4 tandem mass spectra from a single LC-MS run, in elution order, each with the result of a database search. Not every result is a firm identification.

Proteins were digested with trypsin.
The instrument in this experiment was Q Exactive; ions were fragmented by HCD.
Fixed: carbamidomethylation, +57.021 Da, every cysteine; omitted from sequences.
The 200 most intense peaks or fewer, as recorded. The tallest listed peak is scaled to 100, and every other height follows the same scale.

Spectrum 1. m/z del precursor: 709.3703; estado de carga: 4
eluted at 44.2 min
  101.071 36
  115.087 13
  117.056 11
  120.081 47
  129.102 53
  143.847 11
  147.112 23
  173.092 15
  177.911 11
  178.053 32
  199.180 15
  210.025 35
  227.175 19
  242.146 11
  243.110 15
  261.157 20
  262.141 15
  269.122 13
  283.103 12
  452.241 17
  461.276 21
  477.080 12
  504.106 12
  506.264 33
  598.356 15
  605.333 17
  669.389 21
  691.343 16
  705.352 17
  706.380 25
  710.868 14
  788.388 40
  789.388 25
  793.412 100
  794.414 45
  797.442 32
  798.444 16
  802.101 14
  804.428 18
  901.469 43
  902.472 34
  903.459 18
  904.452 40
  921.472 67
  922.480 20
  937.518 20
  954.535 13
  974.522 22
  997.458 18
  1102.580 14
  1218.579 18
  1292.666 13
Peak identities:
- Imm-Q, 101.07
- Imm-F, 120.08
- y1-H2O+, 129.10
- y1+, 147.11
- IL-CO internal, 199.18
- IL internal, 227.18
- NQ internal, 243.11
- y2+, 262.14
- y4+, 506.26
- b5+, 598.36
- y5+, 605.33
- b6+, 669.39
- y6+, 706.38
- y7+, 793.41
- y7+ isotope, 794.41
- y8-H2O+, 903.46
- y8-NH3+, 904.45
- y8+, 921.47
- y8+ isotope, 922.48
Putative peptide: KILENAQRFNQAQSGNIQSTVMLDK as its M+1 isotope - 0.75; KILENAQRFN[Deamidated]QAQSGNIQSTVMLDK - 0.05
Measured neutral mass: 2833.452 Da (M+1 peak)

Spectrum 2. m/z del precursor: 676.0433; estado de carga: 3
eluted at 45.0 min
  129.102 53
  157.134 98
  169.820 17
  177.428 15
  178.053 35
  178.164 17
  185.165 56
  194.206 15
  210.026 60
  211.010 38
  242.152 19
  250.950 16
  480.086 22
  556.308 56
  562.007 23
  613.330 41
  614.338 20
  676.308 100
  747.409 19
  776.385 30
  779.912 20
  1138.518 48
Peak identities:
- y1-H2O+, 129.10
- a2+, 157.13
- b3+, 242.15
- y6+, 556.31
- y7+, 613.33
- y18+++, 614.34
- y8+, 776.39
Putative peptide: AIGVKPPRGILM[Oxidation]YGPPGTGK as its M+1 isotope - 0.60
Measured neutral mass: 2025.108 Da (M+1 peak)

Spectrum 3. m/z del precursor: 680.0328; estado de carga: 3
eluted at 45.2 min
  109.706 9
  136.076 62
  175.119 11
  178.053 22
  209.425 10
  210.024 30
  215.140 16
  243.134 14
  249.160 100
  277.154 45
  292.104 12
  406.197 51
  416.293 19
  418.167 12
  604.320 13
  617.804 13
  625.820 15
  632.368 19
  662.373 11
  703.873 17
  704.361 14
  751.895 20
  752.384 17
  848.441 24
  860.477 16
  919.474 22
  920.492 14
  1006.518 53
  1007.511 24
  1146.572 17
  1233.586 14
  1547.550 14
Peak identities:
- Imm-Y, 136.08
- y1+, 175.12
- EI-CO internal, 215.14
- EI internal, 243.13
- a2+, 249.16
- b2+, 277.15
- b3+, 406.20
- y3+, 416.29
- b5+, 632.37
- y7+, 848.44
- y8+, 919.47
- y9+, 1006.52
Putative peptide: LYEILGVSRSASESEIKR as its M+1 isotope - 0.90
Modified residues: none | Elemental formula: C88H149N25O30 | Bond coverage: 8 of 17 | Measured neutral mass: 2037.077 Da (M+1 peak)

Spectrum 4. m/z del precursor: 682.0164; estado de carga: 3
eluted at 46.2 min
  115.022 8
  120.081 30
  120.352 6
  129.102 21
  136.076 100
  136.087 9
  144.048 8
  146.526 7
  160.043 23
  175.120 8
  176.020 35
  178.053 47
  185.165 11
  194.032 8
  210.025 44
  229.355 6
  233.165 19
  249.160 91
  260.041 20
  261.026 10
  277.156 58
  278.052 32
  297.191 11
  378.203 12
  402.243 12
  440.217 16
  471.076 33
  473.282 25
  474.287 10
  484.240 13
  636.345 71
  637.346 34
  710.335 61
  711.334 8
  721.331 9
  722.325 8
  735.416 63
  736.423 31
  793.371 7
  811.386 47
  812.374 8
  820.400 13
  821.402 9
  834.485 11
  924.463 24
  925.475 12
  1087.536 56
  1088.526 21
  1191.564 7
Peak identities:
- Imm-F, 120.08
- Imm-Y, 136.08
- y1+, 175.12
- y3+, 402.24
- y4+, 473.28
- y4+ isotope, 474.29
- y5+, 636.35
- y5+ isotope, 637.35
- b6+, 721.33
- y6+, 735.42
- y6+ isotope, 736.42
- b7+, 820.40
- b7+ isotope, 821.40
- y7+, 834.49
- b12-H2O+, 1191.56
Putative peptide: KDCIFGVGSGSTVVYAVQR as its M+1 isotope - 0.90
Modified residues: only the fixed ones | Elemental formula: C89H143N25O28S | Bond coverage: 8 of 18 | Measured neutral mass: 2043.027 Da (M+1 peak)